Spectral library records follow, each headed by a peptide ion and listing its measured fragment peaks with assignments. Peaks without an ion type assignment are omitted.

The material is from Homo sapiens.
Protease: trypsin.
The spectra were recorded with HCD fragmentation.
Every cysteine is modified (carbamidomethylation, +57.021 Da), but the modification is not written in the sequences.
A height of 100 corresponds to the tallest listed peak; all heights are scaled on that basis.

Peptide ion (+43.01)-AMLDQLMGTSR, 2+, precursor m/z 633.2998
101.071 7 immonium Q
104.053 100 immonium M
115.051 7 b1
158.092 3 y1-17
161.093 8 internal-TS-28
175.119 11 y1
189.086 3 internal-TS
217.137 18 internal-ML-28
218.095 4 a2
229.118 4 internal-LD
244.093 4 internal-DQ
245.129 8 internal-ML
246.090 59 b2
262.151 4 y2
357.176 12 internal-LDQ
359.172 13 b3
360.159 12 internal-MLD
363.196 3 y3
420.219 35 y4
474.199 3 b4
488.216 3 internal-MLDQ
551.258 35 y5
664.344 21 y6
775.374 10 y7-17
792.403 24 y7
890.400 3 y8-17
907.429 36 y8
1020.514 18 y9
Match probability: 0.90